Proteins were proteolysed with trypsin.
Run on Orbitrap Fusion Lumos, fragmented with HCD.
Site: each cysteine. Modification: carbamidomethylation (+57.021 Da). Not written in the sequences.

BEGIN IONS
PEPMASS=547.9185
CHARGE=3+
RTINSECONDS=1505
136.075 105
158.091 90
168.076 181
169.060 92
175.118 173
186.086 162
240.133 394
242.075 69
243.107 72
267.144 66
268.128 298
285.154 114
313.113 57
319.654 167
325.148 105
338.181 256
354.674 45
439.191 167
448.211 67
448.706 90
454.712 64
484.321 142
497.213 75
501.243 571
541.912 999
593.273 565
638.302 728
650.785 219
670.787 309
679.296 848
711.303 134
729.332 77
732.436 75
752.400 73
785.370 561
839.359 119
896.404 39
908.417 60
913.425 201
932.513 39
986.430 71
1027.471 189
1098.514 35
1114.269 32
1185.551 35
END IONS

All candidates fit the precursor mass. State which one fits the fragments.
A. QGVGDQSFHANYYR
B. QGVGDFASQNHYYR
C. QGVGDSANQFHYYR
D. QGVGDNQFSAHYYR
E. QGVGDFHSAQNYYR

Answer: C, QGVGDSANQFHYYR. Tally of matched b and y ions: 10 for A, 11 for B, 14 for C, 11 for D and 10 for E.

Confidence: almost certain, 99%
Marked peaks: 175.12 (y1), 338.18 (y2), 501.24 (y3), 638.30 (y4), 319.65 (y4²⁺), 785.37 (y5), 913.43 (y6), 1027.47 (y7), 1098.51 (y8), 593.27 (y9²⁺), 650.79 (y10²⁺), 679.30 (y11²⁺), 186.09 (b2), 285.15 (b3), 896.40 (y6-NH3), 448.71 (y6-NH3²⁺), 670.79 (y11-NH3²⁺), 168.08 (b2-H2O), 169.06 (b2-NH3), 267.14 (b3-H2O), 268.13 (b3-NH3), 325.15 (b4-NH3), 439.19 (b5-H2O), 711.30 (b8-H2O), 839.36 (b9-H2O), 986.43 (b10-H2O), 158.09 (a2), 541.91 (parent-H2O³⁺), 243.11 (internal NQ), 136.08 (immonium Y)
Probable second peptide in the scan: HTRPTDAEFTPLVR/3 at m/z 547.29, with 484.32 (y4), 732.44 (y6), 908.42 (b8), 932.51 (y8)